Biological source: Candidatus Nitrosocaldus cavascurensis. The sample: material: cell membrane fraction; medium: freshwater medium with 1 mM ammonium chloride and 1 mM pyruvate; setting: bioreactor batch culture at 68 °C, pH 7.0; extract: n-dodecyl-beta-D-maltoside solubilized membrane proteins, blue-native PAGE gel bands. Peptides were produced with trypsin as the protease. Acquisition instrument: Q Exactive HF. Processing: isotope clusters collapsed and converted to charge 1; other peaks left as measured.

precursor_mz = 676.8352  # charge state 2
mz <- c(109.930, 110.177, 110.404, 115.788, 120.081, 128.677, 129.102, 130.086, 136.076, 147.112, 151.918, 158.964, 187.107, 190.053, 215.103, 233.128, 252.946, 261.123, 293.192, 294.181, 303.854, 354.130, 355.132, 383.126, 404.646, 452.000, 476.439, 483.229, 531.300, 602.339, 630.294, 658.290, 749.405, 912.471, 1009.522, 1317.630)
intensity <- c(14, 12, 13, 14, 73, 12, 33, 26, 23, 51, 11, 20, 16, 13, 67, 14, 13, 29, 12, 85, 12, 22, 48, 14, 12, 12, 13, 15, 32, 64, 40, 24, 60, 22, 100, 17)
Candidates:
1. VDEPYFAGWIR, almost certain, 99%
Modifications: none
Share of listed intensity explained: 47%
Measured neutral mass: 1351.656 Da
Order not shown by the fragments: V1-D2, G8-R11
Peak assignments: Imm-F (120.081) | Imm-Y (136.076) | a2+ (187.107) | b2+ (215.103) | int. PY-CO (233.128) | int. PY (261.123) | y4+ (531.300) | y5+ (602.339) | y6+ (749.405) | y7+ (912.471) | y8+ (1009.522)